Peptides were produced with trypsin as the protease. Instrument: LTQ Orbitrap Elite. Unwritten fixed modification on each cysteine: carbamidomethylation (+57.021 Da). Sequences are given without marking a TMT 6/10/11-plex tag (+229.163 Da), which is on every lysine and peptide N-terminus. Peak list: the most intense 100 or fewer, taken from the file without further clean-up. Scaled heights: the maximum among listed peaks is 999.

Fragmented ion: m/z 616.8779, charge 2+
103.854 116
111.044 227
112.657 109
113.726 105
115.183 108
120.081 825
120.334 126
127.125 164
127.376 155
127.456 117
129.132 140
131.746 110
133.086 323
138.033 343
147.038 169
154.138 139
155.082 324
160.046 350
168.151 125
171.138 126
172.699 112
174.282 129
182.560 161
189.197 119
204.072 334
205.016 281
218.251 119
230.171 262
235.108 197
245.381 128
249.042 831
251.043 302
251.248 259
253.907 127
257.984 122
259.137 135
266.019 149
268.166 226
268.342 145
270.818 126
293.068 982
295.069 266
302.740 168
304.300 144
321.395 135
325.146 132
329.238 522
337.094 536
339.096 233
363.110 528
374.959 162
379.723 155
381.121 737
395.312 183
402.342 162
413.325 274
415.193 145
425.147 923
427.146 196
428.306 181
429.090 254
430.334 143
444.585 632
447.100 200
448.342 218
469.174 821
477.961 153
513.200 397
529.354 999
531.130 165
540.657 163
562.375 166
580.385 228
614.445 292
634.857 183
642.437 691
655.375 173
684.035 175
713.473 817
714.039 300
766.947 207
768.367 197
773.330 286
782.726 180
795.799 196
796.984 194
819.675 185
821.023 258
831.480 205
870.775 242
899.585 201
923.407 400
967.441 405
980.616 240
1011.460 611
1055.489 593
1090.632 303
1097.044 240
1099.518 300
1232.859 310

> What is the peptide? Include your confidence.
- VVTIAPGLFS: very strong, 98%

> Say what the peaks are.
529.35 [b3], 120.08 [immonium F], 713.47 [b5], 642.44 [b4], 329.24 [b1], 614.45 [a4], 230.17 [tag ion], 235.11 [y2-H2O], 428.31 [b2], 127.13 [tag reporter], 129.13 [tag reporter]

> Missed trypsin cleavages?
None.

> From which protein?
3-hydroxyacyl-CoA dehydrogenase type-2 (A0A3Q2DZR4), residues 192 to 201.

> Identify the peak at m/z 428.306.
The peak at m/z 428.306 is assigned to b2, which represents the first 2 residues (VV), charge 1+.